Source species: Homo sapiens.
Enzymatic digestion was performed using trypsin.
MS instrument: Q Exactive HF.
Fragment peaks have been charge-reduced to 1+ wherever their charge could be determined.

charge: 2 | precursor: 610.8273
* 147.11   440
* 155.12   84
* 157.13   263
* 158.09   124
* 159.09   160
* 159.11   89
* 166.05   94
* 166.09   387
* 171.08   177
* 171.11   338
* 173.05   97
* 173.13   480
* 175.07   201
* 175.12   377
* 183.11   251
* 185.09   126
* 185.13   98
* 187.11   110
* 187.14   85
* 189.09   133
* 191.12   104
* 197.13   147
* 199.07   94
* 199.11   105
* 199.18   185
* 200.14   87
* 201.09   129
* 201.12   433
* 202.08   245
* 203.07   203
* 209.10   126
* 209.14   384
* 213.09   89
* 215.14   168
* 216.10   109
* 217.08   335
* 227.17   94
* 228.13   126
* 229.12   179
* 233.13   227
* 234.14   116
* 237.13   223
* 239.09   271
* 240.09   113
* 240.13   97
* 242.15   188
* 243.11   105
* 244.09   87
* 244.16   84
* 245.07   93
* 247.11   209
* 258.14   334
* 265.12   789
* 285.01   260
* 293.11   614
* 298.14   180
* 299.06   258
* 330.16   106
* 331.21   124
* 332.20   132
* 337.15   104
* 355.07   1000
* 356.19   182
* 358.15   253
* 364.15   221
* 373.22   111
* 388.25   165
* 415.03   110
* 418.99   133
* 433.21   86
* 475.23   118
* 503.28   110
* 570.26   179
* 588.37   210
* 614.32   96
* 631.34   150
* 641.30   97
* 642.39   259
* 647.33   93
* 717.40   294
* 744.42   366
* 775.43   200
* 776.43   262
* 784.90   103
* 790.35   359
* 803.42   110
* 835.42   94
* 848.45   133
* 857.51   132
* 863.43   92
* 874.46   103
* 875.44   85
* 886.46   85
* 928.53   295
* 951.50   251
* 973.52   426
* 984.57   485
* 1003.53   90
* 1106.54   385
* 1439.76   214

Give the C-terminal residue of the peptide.
Lysine, i.e. K.

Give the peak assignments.
147.11	y1 +K
503.28	y4 +NLE
631.34	y5 +Q
744.42	y6 +I
857.51	y7 +I
928.53	y8 +A
293.11	b2 +YE
364.15	b3 +A
258.14	y2-H2O
614.32	y5-NH3
265.12	a2

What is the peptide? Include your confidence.
1. YEAIIQNLEK [0.99]

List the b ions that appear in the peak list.
b2 and b3.

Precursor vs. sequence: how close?
m/z calculated: 610.8297. Resulting error: -3.9 ppm.